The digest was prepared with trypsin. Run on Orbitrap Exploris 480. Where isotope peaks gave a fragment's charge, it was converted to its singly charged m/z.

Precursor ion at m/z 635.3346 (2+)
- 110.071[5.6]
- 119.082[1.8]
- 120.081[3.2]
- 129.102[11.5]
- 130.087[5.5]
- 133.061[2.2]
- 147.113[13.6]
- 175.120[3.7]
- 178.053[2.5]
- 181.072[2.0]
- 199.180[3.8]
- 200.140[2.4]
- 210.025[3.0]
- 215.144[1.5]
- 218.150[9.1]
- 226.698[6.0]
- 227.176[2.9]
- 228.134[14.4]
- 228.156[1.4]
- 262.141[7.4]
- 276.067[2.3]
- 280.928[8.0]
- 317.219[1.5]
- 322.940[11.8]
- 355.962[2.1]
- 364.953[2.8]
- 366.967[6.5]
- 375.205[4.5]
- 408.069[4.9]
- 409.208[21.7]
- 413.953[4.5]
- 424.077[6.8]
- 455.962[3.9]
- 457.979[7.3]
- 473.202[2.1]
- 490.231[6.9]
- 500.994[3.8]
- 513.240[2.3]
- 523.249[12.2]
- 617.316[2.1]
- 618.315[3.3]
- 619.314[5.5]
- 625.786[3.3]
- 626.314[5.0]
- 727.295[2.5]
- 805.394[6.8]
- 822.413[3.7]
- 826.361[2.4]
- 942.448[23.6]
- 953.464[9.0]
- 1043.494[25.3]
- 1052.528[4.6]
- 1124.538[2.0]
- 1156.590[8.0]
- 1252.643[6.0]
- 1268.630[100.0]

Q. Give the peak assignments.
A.
y1 +K 147.11
y2 +A 218.15
y3 +V 317.22
y7 805.39
y8 +H 942.45
y9 +T 1043.49
y10 +L 1156.59
b2 +LL 227.18
b7 822.41
b8 +M 953.46
b9 +V 1052.53
y1-H2O 129.10
y1-NH3 130.09
y2-H2O 200.14
y9-H2O^2+ 513.24
a2 199.18
imm. H 110.07

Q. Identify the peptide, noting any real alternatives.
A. LLTHNENMVAK
Match probability: 99%